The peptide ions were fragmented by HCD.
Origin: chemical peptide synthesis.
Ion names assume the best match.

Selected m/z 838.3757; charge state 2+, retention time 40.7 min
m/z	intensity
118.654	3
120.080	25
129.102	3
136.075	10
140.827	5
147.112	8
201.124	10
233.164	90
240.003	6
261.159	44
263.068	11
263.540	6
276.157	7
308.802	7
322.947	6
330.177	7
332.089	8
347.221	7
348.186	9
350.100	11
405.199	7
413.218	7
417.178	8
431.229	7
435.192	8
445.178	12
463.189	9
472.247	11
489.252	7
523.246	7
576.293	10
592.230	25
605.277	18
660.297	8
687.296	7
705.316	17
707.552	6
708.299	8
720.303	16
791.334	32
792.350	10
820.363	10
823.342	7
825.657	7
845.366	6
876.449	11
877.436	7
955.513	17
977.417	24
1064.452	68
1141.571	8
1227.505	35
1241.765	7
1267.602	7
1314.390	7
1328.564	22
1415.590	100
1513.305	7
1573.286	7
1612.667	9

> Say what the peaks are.
147.112 y1; 276.157 y2; 405.199 y3; 605.277 y5; 720.303 y6; 791.334 y7; 977.417 y8; 1064.452 y9; 1227.505 y10; 1328.564 y11; 1415.590 y12; 708.299 y12(2+); 261.159 b2; 348.186 b3; 129.102 y1-H2O; 330.177 b3-H2O; 431.229 b4-H2O; 233.164 a2; 201.124 IS internal; 120.080 immonium F; 136.075 immonium Y

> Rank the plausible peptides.
FISTYSWADAEEEK (99%)

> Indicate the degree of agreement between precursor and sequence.
Theoretical m/z 838.3779; mass error -2.7 ppm.